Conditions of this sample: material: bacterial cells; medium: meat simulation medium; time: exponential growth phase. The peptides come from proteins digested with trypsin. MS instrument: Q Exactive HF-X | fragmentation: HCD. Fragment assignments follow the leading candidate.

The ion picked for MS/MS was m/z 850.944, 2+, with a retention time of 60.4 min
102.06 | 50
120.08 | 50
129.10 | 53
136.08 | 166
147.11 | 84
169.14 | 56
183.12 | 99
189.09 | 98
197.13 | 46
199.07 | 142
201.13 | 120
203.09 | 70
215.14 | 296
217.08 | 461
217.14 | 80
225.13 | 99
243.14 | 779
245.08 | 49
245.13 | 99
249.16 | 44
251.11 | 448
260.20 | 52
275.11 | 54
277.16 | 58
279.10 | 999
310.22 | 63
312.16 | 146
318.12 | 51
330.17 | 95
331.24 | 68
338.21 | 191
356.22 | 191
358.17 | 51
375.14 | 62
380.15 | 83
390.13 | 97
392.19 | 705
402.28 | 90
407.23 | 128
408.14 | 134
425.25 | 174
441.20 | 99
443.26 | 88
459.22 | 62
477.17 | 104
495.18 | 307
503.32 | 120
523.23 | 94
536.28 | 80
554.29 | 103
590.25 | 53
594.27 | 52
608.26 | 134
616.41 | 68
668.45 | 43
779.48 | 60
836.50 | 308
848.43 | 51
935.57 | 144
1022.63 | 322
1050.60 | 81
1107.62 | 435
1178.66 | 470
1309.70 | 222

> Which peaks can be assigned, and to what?
- y1 +K, 147.11
- y2 +I, 260.20
- y3 +A, 331.24
- y4 +A, 402.28
- y5 +T, 503.32
- y6 +L, 616.41
- y7 +Y, 779.48
- y8 +G, 836.50
- y9 +V, 935.57
- y10 +D, 1050.60
- y11 +G, 1107.62
- y12 +A, 1178.66
- y13 +M, 1309.70
- b2 +DY, 279.10
- b3 +L, 392.19
- b4 +M, 523.23
- b5 +A, 594.27
- y1-H2O, 129.10
- a2, 251.11
- int. LT-H2O, 197.13
- int. MA, 203.09
- int. LT, 215.14
- int. LM-CO, 217.14
- int. LM, 245.13
- int. YL-CO, 249.16
- int. YL, 277.16
- int. MAGD, 375.14
- imm Y, 136.08

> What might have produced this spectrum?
{"DYLMAGDVGYLTAAIK": "near certain, 99%"}

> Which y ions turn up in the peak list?
y1, y2, y3, y4, y5, y6, y7, y8, y9, y10, y11, y12 and y13.

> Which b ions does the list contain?
b2, b3, b4 and b5.

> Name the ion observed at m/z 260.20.
m/z 260.20: y2, the last 2 residues (IK), charge 1+.

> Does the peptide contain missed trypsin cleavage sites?
No missed cleavages.